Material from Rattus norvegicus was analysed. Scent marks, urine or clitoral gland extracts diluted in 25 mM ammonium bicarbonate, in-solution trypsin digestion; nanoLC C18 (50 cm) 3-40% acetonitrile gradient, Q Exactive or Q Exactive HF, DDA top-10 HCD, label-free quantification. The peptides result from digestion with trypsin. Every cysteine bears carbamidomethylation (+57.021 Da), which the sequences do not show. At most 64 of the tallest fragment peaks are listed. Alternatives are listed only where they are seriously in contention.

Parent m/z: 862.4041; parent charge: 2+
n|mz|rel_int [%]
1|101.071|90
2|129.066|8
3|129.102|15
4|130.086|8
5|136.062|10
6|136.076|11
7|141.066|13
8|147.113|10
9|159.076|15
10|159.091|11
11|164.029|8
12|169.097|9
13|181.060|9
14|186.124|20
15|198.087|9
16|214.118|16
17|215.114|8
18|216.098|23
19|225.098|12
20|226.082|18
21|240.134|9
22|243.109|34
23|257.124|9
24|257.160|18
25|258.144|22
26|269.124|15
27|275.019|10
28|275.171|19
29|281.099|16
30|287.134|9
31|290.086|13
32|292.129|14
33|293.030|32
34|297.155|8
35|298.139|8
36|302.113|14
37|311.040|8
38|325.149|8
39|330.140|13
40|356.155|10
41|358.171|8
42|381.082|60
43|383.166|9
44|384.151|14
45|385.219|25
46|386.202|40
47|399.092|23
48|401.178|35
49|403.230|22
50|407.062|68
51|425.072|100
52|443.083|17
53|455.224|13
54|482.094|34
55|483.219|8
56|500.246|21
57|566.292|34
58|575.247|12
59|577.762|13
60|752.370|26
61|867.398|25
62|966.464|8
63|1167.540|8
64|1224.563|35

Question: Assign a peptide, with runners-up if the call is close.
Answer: ASQNVGSNVDWYQQK, confident, 99%

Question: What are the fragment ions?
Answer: 147.113: y1 +K, 275.171: y2 +Q, 403.230: y3 +Q, 566.292: y4 +Y, 752.370: y5 +W, 867.398: y6 +D, 966.464: y7 +V, 1167.540: y9 +SN, 1224.563: y10 +G, 159.076: b2 +AS, 287.134: b3 +Q, 401.178: b4 +N, 500.246: b5 +V, 129.102: y1-H2O, 130.086: y1-NH3, 257.160: y2-H2O, 258.144: y2-NH3, 385.219: y3-H2O, 386.202: y3-NH3, 141.066: b2-H2O, 269.124: b3-H2O, 383.166: b4-H2O, 384.151: b4-NH3, 483.219: b5-NH3, 330.140: int(SQN), 358.171: int(NVGS), 101.071: Q immonium, 136.076: Y immonium, 159.091: W immonium

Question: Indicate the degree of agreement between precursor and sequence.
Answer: m/z (calc) = 862.4054; error = -1.5 ppm.

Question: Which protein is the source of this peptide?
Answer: RCG56561 (rCG_56561, A6IA53), residues 45 to 59; it is shared, with other genes numbering 1.

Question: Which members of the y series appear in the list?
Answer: y1, y2, y3, y4, y5, y6, y7, y9 and y10.

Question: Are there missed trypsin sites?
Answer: None.